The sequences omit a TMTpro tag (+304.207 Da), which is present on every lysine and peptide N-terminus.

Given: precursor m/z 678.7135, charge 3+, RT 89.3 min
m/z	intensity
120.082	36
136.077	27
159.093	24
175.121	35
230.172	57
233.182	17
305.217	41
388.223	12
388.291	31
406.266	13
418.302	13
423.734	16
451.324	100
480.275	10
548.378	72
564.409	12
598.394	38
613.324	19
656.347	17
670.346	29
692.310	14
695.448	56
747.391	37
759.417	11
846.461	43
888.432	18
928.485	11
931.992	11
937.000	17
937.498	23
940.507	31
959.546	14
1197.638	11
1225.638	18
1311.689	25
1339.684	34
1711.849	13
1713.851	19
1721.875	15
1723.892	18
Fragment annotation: F immonium at 120.082; W immonium at 159.093; whole tag at 305.217; y1 at 451.324; y2 at 598.394; b7++ at 613.324; b8++ at 670.346; y3 at 695.448; b3-NH3 at 759.417; a7 at 1197.638; b7 at 1225.638; a8 at 1311.689; b8 at 1339.684
Candidates:
1. WREFSTNNPFK: 0.90
Modifications: only the fixed ones
Formula: C82[13C]14H142N20[15N]4O24
Calculated monoisotopic mass: 2033.0980 Da
Error: +10.2 ppm
Matched intensity: 42%
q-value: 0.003
Protein: Chromodomain-helicase-DNA-binding protein 4 (Chd4, Q6PDQ2)
Residues: 202-212
Protein's organism: Mus musculus

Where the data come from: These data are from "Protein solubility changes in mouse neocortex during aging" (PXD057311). The sample is from Mus musculus. Sample details: run type: fraction series; material: neocortex; fraction: basic pH fraction 30. Digestion: trypsin. Fragmentation by HCD; spectra measured on Orbitrap Exploris 480.